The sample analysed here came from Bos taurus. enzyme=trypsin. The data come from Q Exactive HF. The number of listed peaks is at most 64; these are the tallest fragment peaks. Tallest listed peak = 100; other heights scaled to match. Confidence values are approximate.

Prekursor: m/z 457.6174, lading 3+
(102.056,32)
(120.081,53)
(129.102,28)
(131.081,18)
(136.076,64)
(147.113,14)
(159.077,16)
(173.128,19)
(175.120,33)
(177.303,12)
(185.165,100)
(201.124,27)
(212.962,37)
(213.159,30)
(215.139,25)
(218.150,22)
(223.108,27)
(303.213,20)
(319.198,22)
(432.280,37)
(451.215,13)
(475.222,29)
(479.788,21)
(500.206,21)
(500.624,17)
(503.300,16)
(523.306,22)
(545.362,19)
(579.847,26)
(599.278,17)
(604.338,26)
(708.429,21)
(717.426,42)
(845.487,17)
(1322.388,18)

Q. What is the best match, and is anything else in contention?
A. VIISLQLTAEKR (confident, 99%)

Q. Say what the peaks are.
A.
175.120  y1
303.213  y2
503.300  y4
604.338  y5
717.426  y6
845.487  y7
479.788  y8^2+
523.306  y9^2+
579.847  y10^2+
213.159  b2
185.165  a2
102.056  imm E

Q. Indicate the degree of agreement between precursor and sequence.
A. We calculate m/z 457.6170, so the error is +0.8 ppm.

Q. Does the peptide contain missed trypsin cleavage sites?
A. 1: after K11.

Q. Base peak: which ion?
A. For m/z 185.165, the assignment is a2: the first 2 residues (VI), charge 1+, minus CO.